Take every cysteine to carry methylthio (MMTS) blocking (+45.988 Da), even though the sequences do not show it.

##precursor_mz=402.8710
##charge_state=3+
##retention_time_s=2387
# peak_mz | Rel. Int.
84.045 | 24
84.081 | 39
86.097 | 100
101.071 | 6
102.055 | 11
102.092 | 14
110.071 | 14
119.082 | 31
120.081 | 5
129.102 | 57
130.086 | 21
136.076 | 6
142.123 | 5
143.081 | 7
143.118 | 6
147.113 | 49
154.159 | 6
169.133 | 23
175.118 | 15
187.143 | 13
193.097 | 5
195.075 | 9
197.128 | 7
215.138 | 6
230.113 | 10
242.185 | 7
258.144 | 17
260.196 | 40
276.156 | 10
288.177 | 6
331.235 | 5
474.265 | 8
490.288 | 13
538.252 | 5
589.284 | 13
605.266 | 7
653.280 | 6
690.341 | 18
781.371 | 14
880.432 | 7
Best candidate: TQPVKDFDEK
How sure: high, 99%
Precursor mass error: -1.4 ppm | Share of listed intensity explained: 42% | Backbone bonds with an ion: 7 of 9 | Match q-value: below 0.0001 | Protein match: Glycylpeptide N-tetradecanoyltransferase (NMT1, P14743) | Organism: Saccharomyces cerevisiae | Observed mass: 1205.591 Da | Residues whose order the peaks leave open: T1-Q2, F7-D8
Identified fragments:
* 147.113 = y1 +K
* 276.156 = y2 +E
* 538.252 = y4 +FD
* 653.280 = y5 +D
* 781.371 = y6 +K
* 880.432 = y7 +V
* 230.113 = b2 +TQ
* 129.102 = y1-H2O
* 130.086 = y1-NH3
* 258.144 = y2-H2O
* 84.045 = imm E-H2O
* 84.081 = imm K-NH3
* 101.071 = imm Q
* 102.055 = imm E
* 120.081 = imm F

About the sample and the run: Origin (species): Saccharomyces cerevisiae. Conditions of this sample: material: whole cell lysate, affinity pulldown eluate; medium: YPD; time: mid-exponential phase. Digested with trypsin. The peptides were measured on Q Exactive.